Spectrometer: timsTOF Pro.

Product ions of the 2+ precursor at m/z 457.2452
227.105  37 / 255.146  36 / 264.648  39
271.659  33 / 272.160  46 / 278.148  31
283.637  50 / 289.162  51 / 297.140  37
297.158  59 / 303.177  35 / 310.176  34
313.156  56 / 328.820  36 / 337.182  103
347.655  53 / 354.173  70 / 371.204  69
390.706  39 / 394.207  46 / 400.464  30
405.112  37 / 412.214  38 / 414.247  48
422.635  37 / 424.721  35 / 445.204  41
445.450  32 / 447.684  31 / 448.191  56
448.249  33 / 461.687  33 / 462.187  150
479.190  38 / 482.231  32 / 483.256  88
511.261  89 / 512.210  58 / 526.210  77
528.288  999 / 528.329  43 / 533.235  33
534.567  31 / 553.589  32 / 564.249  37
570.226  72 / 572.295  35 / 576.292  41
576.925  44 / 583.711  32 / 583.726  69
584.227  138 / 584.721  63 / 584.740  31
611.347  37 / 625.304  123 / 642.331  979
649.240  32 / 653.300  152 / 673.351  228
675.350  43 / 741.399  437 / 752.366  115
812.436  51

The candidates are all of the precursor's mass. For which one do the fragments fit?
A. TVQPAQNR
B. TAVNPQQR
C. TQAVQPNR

The answer is TAVNPQQR, option B.

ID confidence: 0.99
Assignments: 528.288 y4, 642.331 y5, 741.399 y6, 625.304 y5-NH3, 511.261 y4-NH3, 483.256 b5, 371.204 y6^2, 313.156 y5-NH3^2, 812.436 y7, 272.160 b3, 264.648 y4^2, 303.177 y2